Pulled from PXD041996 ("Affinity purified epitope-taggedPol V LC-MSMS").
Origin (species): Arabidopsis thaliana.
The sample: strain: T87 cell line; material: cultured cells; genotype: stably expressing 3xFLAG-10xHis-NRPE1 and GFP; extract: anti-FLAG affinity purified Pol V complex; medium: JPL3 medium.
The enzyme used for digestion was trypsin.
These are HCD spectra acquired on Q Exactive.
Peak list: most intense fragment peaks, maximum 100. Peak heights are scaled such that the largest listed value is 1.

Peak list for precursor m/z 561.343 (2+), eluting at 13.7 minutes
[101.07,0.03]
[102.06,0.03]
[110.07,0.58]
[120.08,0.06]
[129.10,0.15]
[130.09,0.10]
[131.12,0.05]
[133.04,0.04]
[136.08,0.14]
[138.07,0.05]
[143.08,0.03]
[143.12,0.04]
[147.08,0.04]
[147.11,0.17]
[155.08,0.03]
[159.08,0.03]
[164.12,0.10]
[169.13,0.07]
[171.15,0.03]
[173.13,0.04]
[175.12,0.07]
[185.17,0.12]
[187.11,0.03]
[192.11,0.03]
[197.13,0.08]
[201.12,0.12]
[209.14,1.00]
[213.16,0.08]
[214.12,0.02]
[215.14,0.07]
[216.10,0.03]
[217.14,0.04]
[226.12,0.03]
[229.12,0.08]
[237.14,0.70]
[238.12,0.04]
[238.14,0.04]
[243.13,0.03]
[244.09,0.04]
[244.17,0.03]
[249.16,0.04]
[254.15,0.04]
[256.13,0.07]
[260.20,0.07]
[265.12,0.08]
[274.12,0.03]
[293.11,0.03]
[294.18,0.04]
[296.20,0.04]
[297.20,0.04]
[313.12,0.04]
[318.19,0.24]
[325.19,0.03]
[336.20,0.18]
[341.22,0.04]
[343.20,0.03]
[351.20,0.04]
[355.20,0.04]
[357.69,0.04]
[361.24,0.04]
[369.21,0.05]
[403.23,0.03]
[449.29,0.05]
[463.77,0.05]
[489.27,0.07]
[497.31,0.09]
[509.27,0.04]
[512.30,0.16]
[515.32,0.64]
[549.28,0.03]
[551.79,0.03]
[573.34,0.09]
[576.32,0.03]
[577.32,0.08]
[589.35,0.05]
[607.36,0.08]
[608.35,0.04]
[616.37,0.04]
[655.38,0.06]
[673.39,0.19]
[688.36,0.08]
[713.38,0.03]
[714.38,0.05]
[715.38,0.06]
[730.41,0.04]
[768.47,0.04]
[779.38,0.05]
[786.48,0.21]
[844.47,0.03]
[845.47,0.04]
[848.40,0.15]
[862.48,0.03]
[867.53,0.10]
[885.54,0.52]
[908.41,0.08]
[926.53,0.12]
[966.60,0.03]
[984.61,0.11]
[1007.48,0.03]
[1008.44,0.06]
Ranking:
- HVVIGTPGTLK, probability 90%
Chemical formula: C51H88N14O14; Calculated monoisotopic mass: 1120.6604 Da; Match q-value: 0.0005; Neutral mass: 1120.671 Da; Stretches of unproven order: P7-G8
Peak assignments: 147.11 (y1) | 260.20 (y2) | 361.24 (y3) | 515.32 (y5) | 616.37 (y6) | 673.39 (y7) | 786.48 (y8) | 885.54 (y9) | 984.61 (y10) | 237.14 (b2) | 336.20 (b3) | 449.29 (b4) | 607.36 (b6) | 862.48 (b9) | 129.10 (y1-H2O) | 130.09 (y1-NH3) | 497.31 (y5-H2O) | 249.16 (y5-H2O²⁺) | 655.38 (y7-H2O) | 867.53 (y9-H2O) | 966.60 (y10-H2O) | 318.19 (b3-H2O) | 589.35 (b6-H2O) | 844.47 (b9-H2O) | 209.14 (a2) | 155.08 (internal-PG) | 159.08 (internal-GT) | 185.17 (internal-VI-CO) | 197.13 (internal-TL-H2O) | 213.16 (internal-VI) | 215.14 (internal-TL) | 238.12 (internal-GTP-H2O) | 256.13 (internal-GTP) | 369.21 (internal-IGTP) | 110.07 (Imm-H)